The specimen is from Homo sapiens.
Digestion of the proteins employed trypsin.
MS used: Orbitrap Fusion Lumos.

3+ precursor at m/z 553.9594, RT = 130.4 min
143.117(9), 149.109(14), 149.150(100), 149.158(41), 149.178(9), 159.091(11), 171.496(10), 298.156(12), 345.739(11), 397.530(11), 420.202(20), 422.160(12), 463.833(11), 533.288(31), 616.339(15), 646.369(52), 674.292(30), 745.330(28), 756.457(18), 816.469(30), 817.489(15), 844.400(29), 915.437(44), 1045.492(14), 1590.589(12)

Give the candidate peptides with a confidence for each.
ERLC[Carbamidomethyl]DAVAVLLNMR
Match probability: 99%

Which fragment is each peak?
ion	m/z
y3	420.202
y4	533.288
y5	646.369
b5	674.292
b6	745.330
y7	816.469
b7	844.400
b8	915.437

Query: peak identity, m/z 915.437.
Assignment for m/z 915.437: b8, i.e. the first 8 residues (ERLCDAVA), charge 1+.

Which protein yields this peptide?
Lanosterol synthase (LSS, P48449), residues 481 to 494.

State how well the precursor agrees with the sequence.
The computed m/z is 553.9605; the error is therefore -2.0 ppm.